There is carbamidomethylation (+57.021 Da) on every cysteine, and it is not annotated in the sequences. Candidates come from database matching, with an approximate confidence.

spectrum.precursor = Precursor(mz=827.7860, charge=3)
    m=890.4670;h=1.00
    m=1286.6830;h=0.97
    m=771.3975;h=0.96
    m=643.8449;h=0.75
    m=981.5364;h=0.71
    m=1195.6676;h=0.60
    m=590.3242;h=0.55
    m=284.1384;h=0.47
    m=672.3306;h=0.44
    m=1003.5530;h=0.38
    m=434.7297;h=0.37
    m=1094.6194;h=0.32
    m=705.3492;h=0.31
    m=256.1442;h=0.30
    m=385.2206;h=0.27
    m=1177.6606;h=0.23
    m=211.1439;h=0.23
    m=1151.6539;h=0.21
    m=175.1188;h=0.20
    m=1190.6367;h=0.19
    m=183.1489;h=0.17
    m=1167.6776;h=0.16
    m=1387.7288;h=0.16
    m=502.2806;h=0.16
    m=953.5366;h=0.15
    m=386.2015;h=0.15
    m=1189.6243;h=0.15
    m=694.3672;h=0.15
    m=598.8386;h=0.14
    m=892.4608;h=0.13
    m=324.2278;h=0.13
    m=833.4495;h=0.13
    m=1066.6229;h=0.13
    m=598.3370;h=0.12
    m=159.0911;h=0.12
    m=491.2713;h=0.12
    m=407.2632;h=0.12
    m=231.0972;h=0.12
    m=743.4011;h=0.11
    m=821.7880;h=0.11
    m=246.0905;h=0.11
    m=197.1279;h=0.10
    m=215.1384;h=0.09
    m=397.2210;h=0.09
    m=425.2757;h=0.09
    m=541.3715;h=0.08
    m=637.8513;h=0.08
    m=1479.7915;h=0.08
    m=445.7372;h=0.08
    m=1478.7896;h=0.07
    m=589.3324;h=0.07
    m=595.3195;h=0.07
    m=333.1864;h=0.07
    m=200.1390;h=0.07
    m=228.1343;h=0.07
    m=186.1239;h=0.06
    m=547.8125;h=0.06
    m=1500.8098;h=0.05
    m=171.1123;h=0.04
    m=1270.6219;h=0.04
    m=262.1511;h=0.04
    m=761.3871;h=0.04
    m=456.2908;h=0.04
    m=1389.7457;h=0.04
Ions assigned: 159.0911 [imm. W] | 171.1123 [internal IG] | 175.1188 [y1] | 183.1489 [internal PL-CO] | 186.1239 [internal GK] | 197.1279 [internal VP] | 211.1439 [internal PL] | 215.1384 [internal LT] | 231.0972 [internal TE] | 256.1442 [internal PW-CO] | 262.1511 [y2] | 284.1384 [internal PW] | 324.2278 [internal PLL] | 333.1864 [y3] | 385.2206 [b3] | 386.2015 [b7^2] | 397.2210 [internal PWI] | 425.2757 [internal PLLT] | 434.7297 [b8^2] | 445.7372 [y9^2] | 491.2713 [b9^2] | 502.2806 [y10^2] | 547.8125 [b10^2] | 589.3324 [b11-H2O^2] | 590.3242 [y6] | 595.3195 [y11^2] | 598.3370 [b11^2] | 598.8386 [b11^2+i] | 637.8513 [b12-H2O^2] | 643.8449 [y12^2] | 672.3306 [b6] | 694.3672 [y13^2] | 705.3492 [y7] | 743.4011 [a7] | 771.3975 [b7] | 821.7880 [precursor-H2O^3] | 833.4495 [y8] | 890.4670 [y9] | 953.5366 [a9] | 981.5364 [b9] | 1003.5530 [y10] | 1066.6229 [a10] | 1094.6194 [b10] | 1167.6776 [a11] | 1177.6606 [b11-H2O] | 1189.6243 [y11] | 1190.6367 [y11+i] | 1195.6676 [b11] | 1286.6830 [y12] | 1387.7288 [y13] | 1478.7896 [b13] | 1479.7915 [b13+i] | 1500.8098 [y14]
Peptide matches:
* RIDGTEVPLLTPWIGKDGTVASR - 0.99
Elemental formula: C110H181N31O34
Mass error: -1.0 ppm
Bonds covered: 16 of 22
Protein match: NADH:ubiquinone oxidoreductase 41 kD complex I subunit (nuoE, Q5LPR9)
Protein's organism: Ruegeria pomeroyi
Order not fixed by the main ion series: R1-D3, G4-E6, G18-V20

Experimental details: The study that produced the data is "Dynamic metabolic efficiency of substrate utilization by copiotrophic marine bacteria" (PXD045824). The study's record names Alteromonas macleodii and Ruegeria pomeroyi DSS-3. Conditions of this sample: strain: DSS-3; material: cells; medium: acetate. Proteins were digested with trypsin. Acquisition was done on Orbitrap Fusion.